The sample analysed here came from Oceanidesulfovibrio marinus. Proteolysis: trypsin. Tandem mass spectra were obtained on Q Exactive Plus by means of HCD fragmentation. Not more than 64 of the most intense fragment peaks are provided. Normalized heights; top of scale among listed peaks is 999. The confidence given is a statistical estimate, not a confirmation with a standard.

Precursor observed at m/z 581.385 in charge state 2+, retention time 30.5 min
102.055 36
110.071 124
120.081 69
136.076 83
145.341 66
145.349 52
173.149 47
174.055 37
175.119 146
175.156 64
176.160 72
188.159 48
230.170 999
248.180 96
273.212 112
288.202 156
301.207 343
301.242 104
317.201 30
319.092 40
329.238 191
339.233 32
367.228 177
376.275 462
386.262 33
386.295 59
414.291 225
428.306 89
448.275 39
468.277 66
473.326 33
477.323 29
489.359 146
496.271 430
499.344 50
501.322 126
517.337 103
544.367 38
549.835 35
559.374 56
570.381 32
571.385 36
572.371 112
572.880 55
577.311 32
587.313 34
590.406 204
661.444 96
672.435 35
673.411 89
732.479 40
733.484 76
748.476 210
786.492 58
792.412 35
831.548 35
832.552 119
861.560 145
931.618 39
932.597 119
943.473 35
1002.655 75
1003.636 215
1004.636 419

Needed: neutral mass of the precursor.
Neutral mass: 1160.755 Da; formula: (m/z − 1.00728) × 2.

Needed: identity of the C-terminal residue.
The residue is lysine (K).

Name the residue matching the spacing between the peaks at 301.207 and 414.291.
The gap amounts to 113.084; the matching residue is leucine or isoleucine (L/I) at residue mass 113.084.

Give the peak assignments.
376.275 → y1 +K[TMT6plex]
489.359 → y2 +L
590.406 → y3 +T
661.444 → y4 +A
748.476 → y5 +S
861.560 → y6 +L
301.207 → b1 +[TMT6plex]-A
414.291 → b2 +L
501.322 → b3 +S
673.411 → b5 +AT
786.492 → b6 +L
273.212 → a1
386.295 → a2
473.326 → a3
230.170 → whole tag

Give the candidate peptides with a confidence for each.
[TMT6plex]-ALSATLK[TMT6plex]
Probability: 0.99

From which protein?
Aliphatic sulfonate ABC transporter (DQK91_10350, A0A6P1ZJ64), residues 153 to 159.

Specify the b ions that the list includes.
b1, b2, b3, b5 and b6.

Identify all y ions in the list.
y1, y2, y3, y4, y5 and y6.